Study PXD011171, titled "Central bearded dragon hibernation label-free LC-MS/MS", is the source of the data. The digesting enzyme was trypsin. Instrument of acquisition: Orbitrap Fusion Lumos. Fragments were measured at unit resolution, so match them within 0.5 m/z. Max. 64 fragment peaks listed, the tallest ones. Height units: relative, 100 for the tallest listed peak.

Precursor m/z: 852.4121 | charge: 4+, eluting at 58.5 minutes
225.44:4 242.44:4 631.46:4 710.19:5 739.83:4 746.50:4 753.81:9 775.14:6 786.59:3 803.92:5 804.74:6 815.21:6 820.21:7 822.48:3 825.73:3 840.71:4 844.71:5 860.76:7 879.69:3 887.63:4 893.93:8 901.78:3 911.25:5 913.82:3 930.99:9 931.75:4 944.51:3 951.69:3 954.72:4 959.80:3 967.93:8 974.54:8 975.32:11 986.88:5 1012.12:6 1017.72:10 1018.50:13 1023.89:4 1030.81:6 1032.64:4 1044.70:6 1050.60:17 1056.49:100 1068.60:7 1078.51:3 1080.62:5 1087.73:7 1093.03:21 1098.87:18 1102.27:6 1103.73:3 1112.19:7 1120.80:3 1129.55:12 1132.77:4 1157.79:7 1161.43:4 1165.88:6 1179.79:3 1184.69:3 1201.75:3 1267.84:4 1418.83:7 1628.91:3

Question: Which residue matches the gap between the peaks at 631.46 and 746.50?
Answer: Peak-to-peak difference 115.04; matches aspartate (D), residue mass 115.03.

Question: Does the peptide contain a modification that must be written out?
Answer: None to report.

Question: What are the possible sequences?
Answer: LQDEMLQREEAENTLQSFRQDVDNASLAR
Estimated confidence: 0.99

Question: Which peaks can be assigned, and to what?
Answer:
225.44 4 ?
242.44 4 ?
631.46 4 y(6)+
710.19 5 ?
739.83 4 y(13)++
746.50 4 y(7)+
753.81 9 ?
775.14 6 ?
786.59 3 ?
803.92 5 y(14)++
804.74 6 ?
815.21 6 ?
820.21 7 ?
822.48 3 ?
825.73 3 ?
840.71 4 ?
844.71 5 ?
860.76 7 ?
879.69 3 ?
887.63 4 ?
893.93 8 ?
901.78 3 ?
911.25 5 y(16)++
913.82 3 ?
930.99 9 y(24)+++
931.75 4 ?
944.51 3 ?
951.69 3 ?
954.72 4 ?
959.80 3 ?
967.93 8 y(17)++
974.54 8 ?
975.32 11 ?
986.88 5 ?
1012.12 6 ?
1017.72 10 y(26)+++
1018.50 13 ?
1023.89 4 ?
1030.81 6 ?
1032.64 4 y(18)++
1044.70 6 ?
1050.60 17 ?
1056.49 100 ?
1068.60 7 ?
1078.51 3 ?
1080.62 5 ?
1087.73 7 ?
1093.03 21 ?
1098.87 18 y(28)+++
1102.27 6 ?
1103.73 3 ?
1112.19 7 ?
1120.80 3 ?
1129.55 12 ?
1132.77 4 y(20)++
1157.79 7 ?
1161.43 4 ?
1165.88 6 ?
1179.79 3 ?
1184.69 3 ?
1201.75 3 ?
1267.84 4 ?
1418.83 7 ?
1628.91 3 ?

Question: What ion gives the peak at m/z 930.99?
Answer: The peak at m/z 930.99 is y(24)+++: the last 24 residues (LQREEAENTLQSFRQDVDNASLAR), charge 3+.

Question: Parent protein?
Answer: Vimentin (VIM, A0A6J0UNM8), residues 188 to 216.

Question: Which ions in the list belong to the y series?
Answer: y6, y7, y13, y14, y16, y17, y18, y20, y24, y26 and y28.